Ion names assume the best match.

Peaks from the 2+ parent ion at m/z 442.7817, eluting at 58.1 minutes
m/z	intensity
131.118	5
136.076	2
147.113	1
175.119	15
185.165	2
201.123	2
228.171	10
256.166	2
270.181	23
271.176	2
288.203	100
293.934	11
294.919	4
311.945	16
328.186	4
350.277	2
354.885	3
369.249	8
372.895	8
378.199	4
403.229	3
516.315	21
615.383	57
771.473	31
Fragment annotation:
175.119  y1
288.203  y2
403.229  y3
516.315  y4
615.383  y5
771.473  y6
270.181  b2
369.249  b3
271.176  y2-17
228.171  internal K[+27.9949]V-28
256.166  internal K[+27.9949]V
328.186  internal VLD
Assignment: LK[+27.9949]VLDLR
Probability: 90%
Mods: formylation on K2
Monoisotopic mass: 883.5491 Da
Intensity explained: 82%
Cleavages seen: 6 of 6
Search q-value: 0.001
Precursor neutral mass: 883.549 Da

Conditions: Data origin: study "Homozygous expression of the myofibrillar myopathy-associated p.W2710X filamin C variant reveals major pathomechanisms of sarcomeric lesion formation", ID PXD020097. Species of origin: Mus musculus. Protease used: trypsin. MS/MS acquired on Q Exactive.